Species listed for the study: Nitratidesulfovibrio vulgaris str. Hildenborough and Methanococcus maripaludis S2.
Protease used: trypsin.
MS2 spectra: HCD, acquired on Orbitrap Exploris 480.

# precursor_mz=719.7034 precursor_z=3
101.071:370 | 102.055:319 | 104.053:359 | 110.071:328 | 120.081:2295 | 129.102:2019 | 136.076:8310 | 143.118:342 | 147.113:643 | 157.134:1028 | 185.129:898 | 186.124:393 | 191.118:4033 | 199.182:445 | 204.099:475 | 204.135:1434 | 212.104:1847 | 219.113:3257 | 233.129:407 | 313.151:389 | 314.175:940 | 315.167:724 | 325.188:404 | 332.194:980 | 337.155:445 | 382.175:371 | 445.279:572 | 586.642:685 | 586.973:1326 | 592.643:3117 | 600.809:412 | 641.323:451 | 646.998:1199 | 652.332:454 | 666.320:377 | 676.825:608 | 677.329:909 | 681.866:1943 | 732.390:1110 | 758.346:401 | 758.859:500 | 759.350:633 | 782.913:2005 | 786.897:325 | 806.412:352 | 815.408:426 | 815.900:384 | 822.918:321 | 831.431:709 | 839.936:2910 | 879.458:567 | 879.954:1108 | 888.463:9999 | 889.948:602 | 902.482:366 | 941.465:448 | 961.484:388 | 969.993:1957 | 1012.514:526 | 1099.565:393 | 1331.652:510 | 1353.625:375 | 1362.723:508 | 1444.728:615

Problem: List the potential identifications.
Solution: AFYPNTTPVRGFETMLQGK
Reliability: confident, 99%

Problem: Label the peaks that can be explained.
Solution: y1 at 147.113, y2 at 204.135, y3 at 332.194, y4 at 445.279, y7 at 806.412, y12 at 1362.723, y12++ at 681.866, y13++ at 732.390, y14++ at 782.913, y15++ at 839.936, y16++ at 888.463, y16+++ at 592.643, y17++ at 969.993, y17+++ at 646.998, b2 at 219.113, b3 at 382.175, y1-H2O at 129.102, y2-H2O at 186.124, y3-NH3 at 315.167, y16-H2O++ at 879.458, y16-NH3++ at 879.954, y17-NH3++ at 961.484, a2 at 191.118, internal PN at 212.104, internal PNT at 313.151, imm Q at 101.071, imm E at 102.055, imm M at 104.053, imm F at 120.081, imm Y at 136.076